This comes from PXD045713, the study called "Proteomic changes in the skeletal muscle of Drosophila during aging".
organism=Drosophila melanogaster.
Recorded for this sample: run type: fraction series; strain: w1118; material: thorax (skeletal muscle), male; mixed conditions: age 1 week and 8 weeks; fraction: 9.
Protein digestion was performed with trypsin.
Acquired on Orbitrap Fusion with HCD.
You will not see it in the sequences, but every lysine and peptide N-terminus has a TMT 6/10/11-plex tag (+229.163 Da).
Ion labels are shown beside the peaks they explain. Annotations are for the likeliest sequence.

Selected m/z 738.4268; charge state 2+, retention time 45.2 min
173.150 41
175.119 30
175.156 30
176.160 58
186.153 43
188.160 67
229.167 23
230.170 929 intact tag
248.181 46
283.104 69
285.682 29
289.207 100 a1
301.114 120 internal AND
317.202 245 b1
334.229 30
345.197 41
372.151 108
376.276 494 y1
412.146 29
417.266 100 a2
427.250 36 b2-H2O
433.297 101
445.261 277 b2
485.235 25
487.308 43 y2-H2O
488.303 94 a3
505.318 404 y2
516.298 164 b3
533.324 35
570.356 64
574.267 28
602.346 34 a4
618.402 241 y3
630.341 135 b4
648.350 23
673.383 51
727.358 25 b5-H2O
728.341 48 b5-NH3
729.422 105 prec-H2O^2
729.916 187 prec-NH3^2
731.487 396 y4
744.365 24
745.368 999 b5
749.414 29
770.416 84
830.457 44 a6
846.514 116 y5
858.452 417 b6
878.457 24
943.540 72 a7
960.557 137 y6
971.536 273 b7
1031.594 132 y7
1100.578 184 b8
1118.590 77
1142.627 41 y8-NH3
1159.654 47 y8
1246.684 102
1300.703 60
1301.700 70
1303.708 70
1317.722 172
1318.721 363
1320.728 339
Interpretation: SQANDLIEK
Match confidence: 0.99
Elemental formula: C58[13C]8H112N14[15N]2O21; Error: -0.4 ppm; Share of listed intensity explained: 74%; Bond coverage: 8 of 8; Species: Drosophila melanogaster; Precursor neutral mass: 1474.839 Da